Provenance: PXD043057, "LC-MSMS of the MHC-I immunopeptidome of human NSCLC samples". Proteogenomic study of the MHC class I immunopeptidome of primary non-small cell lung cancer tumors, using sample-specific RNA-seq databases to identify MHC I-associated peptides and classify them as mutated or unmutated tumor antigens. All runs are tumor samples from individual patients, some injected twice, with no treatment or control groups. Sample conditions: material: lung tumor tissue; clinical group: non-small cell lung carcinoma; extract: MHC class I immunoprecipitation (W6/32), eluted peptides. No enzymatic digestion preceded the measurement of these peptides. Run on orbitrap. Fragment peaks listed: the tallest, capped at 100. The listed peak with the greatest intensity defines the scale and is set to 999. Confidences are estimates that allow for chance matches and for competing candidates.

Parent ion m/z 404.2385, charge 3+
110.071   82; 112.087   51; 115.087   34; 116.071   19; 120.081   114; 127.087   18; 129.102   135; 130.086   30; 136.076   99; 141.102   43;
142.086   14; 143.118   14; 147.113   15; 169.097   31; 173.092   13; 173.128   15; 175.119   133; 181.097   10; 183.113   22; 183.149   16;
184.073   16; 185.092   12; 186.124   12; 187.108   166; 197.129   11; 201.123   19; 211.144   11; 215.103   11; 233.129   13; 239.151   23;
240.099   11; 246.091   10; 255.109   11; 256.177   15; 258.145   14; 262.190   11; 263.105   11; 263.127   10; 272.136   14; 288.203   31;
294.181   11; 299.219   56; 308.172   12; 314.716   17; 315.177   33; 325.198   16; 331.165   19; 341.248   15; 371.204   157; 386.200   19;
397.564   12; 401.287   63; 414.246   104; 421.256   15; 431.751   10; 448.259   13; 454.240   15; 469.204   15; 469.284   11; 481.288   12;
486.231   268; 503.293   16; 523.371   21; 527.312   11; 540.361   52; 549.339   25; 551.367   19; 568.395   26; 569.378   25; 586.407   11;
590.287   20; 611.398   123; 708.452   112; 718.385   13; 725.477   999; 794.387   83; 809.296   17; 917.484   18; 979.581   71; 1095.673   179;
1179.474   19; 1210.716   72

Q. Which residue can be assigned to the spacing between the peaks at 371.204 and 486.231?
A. The gap amounts to 115.027; the matching residue is aspartate (D) at residue mass 115.027.

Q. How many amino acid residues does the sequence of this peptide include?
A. A total of 10 residues.

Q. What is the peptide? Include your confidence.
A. DVRDPARILR
P(correct): 0.99
Other contenders: none found

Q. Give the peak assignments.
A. {"y1": 175.119, "y2": 288.203, "y3": 401.287, "y5++": 314.716, "y6": 725.477, "y9": 1095.673, "b2": 215.103, "b3": 371.204, "b4": 486.231, "y4-NH3": 540.361, "y5-NH3": 611.398, "y6-NH3": 708.452, "y8-NH3": 979.581, "b4-NH3": 469.204, "a2": 187.108, "int PA-CO": 141.102, "int PA": 169.097, "int VR": 256.177, "int RD": 272.136, "int PAR": 325.198, "int PARIL": 551.367, "imm(R-NH3)": 112.087}